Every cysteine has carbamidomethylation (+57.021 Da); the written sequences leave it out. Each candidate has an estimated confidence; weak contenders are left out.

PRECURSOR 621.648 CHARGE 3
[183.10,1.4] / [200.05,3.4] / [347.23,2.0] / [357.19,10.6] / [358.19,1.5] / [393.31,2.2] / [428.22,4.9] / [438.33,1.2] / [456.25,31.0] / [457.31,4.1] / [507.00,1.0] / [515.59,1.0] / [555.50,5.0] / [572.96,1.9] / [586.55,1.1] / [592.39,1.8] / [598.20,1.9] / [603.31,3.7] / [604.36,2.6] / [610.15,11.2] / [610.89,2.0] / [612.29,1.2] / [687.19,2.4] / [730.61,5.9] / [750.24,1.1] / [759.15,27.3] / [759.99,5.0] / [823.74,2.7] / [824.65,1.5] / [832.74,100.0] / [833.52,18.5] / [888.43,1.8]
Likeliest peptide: AQFGSDLDQATQAKLNR
ID confidence: probable
Mods: none
Elemental formula: C78H127N25O28
Calculated mass: 1861.9282 Da
Matched intensity: 56%
Protein: ATP synthase subunit alpha (atpA, P37808)
Position in protein: 396-412
Taxon: Bacillus subtilis
Specificity: one end was not made by the enzyme
Order taken from the database: A1-Q2, D6-R17
Peak assignments: b2 = 200.05, b3 = 347.23, y15+++ = 555.50, y12++ = 687.19, y13++ = 730.61, y14++ = 759.15, y15++ = 832.74

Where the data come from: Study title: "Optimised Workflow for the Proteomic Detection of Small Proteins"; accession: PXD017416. Source species: Bacillus subtilis subsp. subtilis str. 168. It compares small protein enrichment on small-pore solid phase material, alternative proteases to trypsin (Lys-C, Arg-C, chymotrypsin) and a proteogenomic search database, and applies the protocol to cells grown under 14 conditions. The sample: strain: 168 trp+; material: cells (intracellular proteins); extract: Arg-C digest; method: LTQ Orbitrap Elite, CID. Proteins were digested with trypsin. MS2 fragmentation method: CID. The fragment scans are low resolution (about ±0.5 m/z).